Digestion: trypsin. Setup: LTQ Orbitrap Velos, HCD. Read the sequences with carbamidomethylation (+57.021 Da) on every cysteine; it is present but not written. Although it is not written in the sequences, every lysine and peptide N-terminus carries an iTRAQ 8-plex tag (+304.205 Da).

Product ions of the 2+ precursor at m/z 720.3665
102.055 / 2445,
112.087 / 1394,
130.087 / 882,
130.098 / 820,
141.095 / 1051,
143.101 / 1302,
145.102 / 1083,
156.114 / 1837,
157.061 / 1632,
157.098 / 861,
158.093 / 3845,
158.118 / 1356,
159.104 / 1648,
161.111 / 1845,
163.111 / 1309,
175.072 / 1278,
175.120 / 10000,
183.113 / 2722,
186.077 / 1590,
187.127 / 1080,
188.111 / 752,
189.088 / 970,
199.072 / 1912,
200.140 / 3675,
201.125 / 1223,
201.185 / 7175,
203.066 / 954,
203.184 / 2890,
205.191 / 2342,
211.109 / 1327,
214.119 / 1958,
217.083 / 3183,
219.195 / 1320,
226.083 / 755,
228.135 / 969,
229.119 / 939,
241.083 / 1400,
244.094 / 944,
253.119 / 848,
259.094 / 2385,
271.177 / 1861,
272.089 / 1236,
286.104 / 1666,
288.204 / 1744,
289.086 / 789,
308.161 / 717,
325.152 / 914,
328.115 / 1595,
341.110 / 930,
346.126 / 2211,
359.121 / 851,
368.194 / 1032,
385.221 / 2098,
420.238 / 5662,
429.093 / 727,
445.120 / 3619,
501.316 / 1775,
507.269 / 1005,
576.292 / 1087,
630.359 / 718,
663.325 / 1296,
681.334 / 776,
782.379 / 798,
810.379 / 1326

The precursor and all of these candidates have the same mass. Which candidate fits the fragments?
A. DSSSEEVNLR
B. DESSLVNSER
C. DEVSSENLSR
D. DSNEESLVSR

A fits best. How many b and y ions does each candidate match? 8 for A, 2 for B, 2 for C and 3 for D.

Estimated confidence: 99%
Peak identities: 175.120 = y1 | 420.238 = b1 | 158.093 = y1-NH3 | 102.055 = imm. E | 346.126 = int SEE | 385.221 = y3-NH3 | 271.177 = y2-NH3 | 501.316 = y4 | 288.204 = y2 | 328.115 = int SEE-H2O | 112.087 = imm. R-NH3 | 810.379 = b5 | 663.325 = b4-H2O | 576.292 = b3-H2O | 507.269 = b2 | 782.379 = a5 | 681.334 = b4 | 630.359 = y5